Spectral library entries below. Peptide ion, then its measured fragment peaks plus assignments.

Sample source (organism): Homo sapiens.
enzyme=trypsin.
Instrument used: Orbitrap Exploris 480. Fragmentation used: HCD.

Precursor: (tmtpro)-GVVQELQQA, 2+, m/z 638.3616
110.0714	12.5
120.0809	16.7
136.0759	9.2
146.0928	5.9
147.0769	5.0
155.0820	7.8
175.1195	5.3
197.1285	8.6
200.1031	54.6 = y2-18
201.0871	52.6 = y2-17
212.1032	7.4
215.1392	5.3
218.1136	13.9 = y2
223.0717	3.5
225.1236	5.5
228.1345	9.0 = internal-VQ
230.1139	3.3 = internal-QE-28
230.1702	15.5
233.1807	6.4
239.1141	12.3
240.0980	28.1 = internal-QE-18
241.0823	12.1
242.1503	6.9 = internal-LQ
257.1248	5.8 = internal-QQ
258.1085	16.8 = internal-QE
280.6906	6.7
289.2029	3.3
305.2149	18.1 = intact tag
308.1607	3.1
311.1353	9.0
312.1194	14.5
323.2251	5.1
328.1617	17.4 = y3-18
329.1463	4.6 = y3-17
344.7200	4.6
353.1821	3.6
362.2368	23.7 = b1
376.2524	4.2
388.2884	6.1
390.3039	4.2
409.2419	3.5
418.2988	5.5
433.3094	20.2 = a2
434.2569	3.7
451.3209	7.3
460.3015	5.4
461.3045	97.9 = b2
468.2780	3.3
475.3206	3.9
491.2794	4.1
532.3786	12.3 = a3
559.3675	3.8
560.3727	100.0 = b3
567.3459	3.5
577.3988	5.4
660.4382	8.7 = a4
688.4314	58.4 = b4
789.4798	13.8 = a5
800.4493	4.6 = b5-17
816.4728	3.8
817.4739	74.9 = b5
902.5646	3.7 = a6
930.5604	6.8 = b6
947.5874	3.5
Probability correct: 99%